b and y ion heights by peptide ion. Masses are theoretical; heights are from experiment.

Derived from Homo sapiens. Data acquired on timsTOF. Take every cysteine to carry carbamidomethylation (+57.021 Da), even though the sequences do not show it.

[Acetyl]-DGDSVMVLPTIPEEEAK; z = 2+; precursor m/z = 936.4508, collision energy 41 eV
<pre>
  417.13  22 "b4"
  516.19  32 "b5"
  647.23  62 "b6"
  702.33  31 "y6"
  746.30  40 "b7"
  815.41  11 "y7"
  859.39  61 "b8"
  956.44  68 "b9"
  1013.51  100 "y9"
  1057.49  31 "b10"
  1126.60  47 "y10"
  1225.67  15 "y11"
  1356.71  25 "y12"
  1542.81  18 "y14"
</pre>

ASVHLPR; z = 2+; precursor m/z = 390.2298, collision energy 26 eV
<pre>
  272.17  41 "y2"
  385.26  73 "y3"
  395.20  46 "b4"
  522.31  100 "y4"
  621.38  20 "y5"
  708.42  33 "y6"
</pre>

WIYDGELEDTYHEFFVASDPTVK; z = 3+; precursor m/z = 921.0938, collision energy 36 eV
<pre>
  300.17  73 "b2"
  359.19  83 "y7^2"
  444.28  100 "y4"
  463.23  69 "b3"
  482.26  81 "y9^2"
  578.26  40 "b4"
  646.34  78 "y6"
  717.38  76 "y7"
  764.33  58 "b6"
  826.35  30 "b13^2"
  878.41  62 "y15^2"
  899.88  60 "b14^2"
  999.48  36 "y17^2"
  1092.51  62 "y19^2"
  1110.58  32 "y10"
  1150.02  22 "y20^2"
  1159.50  69 "b19^2"
  1231.56  52 "y21^2"
  1288.10  37 "y22^2"
</pre>

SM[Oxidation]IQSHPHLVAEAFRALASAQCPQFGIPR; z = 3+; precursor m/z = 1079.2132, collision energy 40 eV
<pre>
  609.31  100 "b11^2"
  934.42  28 "b8"
  988.51  82 "b18^2"
  1151.61  64 "y21^2"
  1331.65  53 "y12"
  1337.20  68 "y24^2"
  1346.65  90 "b12"
</pre>

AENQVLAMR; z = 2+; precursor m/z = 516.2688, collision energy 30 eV
<pre>
  201.09  4 "b2"
  306.16  19 "y2"
  315.13  16 "b3"
  377.20  45 "y3"
  443.19  27 "b4"
  490.28  100 "y4"
  542.26  16 "b5"
  589.35  63 "y5"
  655.34  4 "b6"
  717.41  38 "y6"
  726.38  2 "b7"
  831.45  45 "y7"
  857.42  6 "b8"
  960.49  5 "y8"
</pre>

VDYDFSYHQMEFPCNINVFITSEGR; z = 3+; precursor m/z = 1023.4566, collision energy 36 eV
<pre>
  448.22  26 "y4"
  511.77  67 "y9^2"
  549.26  42 "y5"
  640.26  49 "b5"
  643.76  31 "b10^2"
  662.35  29 "y6"
  708.28  53 "b11^2"
  753.87  99 "y13^2"
  781.82  100 "b12^2"
  809.42  44 "y7"
  908.48  42 "y8"
  967.38  62 "b15^2"
  1022.53  71 "y9"
  1023.92  86 "b16^2"
  1027.42  31 "b8"
  1080.94  44 "b17^2"
  1130.48  55 "b18^2"
  1135.61  43 "y10"
  1286.51  31 "b10"
  1346.10  86 "y22^2"
  1415.56  54 "b11"
  1562.63  21 "b12"
</pre>

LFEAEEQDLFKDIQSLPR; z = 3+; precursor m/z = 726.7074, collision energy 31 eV
<pre>
  261.16  81 "b2"
  390.20  63 "b3"
  414.73  49 "y7^2"
  461.24  69 "b4"
  472.29  67 "y4"
  478.78  100 "y8^2"
  552.31  48 "y9^2"
  590.28  47 "b5"
  600.35  67 "y5"
  608.86  25 "y10^2"
  719.32  24 "b6"
  733.35  63 "b12^2"
  794.92  65 "y13^2"
  828.46  29 "y7"
  859.44  52 "y14^2"
  894.96  56 "y15^2"
  897.43  40 "b15^2"
  956.55  31 "y8"
  959.48  52 "y16^2"
  1033.02  36 "y17^2"
  1103.62  21 "y9"
</pre>

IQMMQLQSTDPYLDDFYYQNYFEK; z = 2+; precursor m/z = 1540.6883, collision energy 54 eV
<pre>
  373.19  62 "b3"
  586.29  62 "y4"
  745.37  76 "b6"
  873.43  100 "b7"
  1061.51  63 "b9"
  1176.54  36 "b10"
</pre>

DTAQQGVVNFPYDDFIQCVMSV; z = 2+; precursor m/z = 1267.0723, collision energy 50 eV
<pre>
  336.16  56 "y3"
  416.18  59 "b4"
  544.24  68 "b5"
  595.26  100 "y5"
  601.26  34 "b6"
  700.33  59 "b7"
  723.32  46 "y6"
  799.39  68 "b8"
  836.40  26 "y7"
  913.44  51 "b9"
  1060.51  73 "b10"
  1213.52  70 "y10"
  1320.62  49 "b12"
  1376.59  26 "y11"
  1473.64  51 "y12"
  1697.74  23 "b15"
</pre>